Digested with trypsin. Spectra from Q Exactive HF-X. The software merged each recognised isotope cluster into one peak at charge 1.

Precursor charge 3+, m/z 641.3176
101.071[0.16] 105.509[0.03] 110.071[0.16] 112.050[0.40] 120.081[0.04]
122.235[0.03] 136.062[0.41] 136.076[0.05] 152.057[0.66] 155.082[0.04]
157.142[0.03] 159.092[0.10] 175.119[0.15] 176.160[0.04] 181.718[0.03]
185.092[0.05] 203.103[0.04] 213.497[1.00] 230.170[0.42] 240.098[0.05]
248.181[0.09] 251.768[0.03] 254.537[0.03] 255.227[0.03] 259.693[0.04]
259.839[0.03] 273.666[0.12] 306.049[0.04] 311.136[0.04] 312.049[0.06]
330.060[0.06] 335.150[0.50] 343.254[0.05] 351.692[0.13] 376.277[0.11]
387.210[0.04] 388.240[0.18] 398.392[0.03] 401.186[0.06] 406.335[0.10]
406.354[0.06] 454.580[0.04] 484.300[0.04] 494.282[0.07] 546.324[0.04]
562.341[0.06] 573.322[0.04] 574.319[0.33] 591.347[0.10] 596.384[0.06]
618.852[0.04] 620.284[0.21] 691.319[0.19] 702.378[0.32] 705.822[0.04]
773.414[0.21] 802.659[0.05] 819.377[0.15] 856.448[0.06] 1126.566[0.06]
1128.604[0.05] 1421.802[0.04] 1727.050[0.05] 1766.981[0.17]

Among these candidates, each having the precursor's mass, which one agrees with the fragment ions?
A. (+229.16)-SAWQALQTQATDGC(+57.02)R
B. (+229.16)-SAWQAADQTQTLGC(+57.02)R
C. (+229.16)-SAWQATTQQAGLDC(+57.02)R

C, peptide (+229.16)-SAWQATTQQAGLDC(+57.02)R. For the b and y ions, the match counts are 6 for A, 6 for B and 9 for C.

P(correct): 99%
Ion assignments: [(335.150, "y2"), (230.170, "cleaved tag"), (574.319, "b3"), (702.378, "b4"), (620.284, "y5"), (773.414, "b5"), (691.319, "y6"), (388.240, "b2"), (101.071, "Imm-Q"), (819.377, "y7"), (175.119, "y1"), (159.092, "Imm-W"), (401.186, "y7-H2O++"), (856.448, "b6-H2O"), (546.324, "a3")]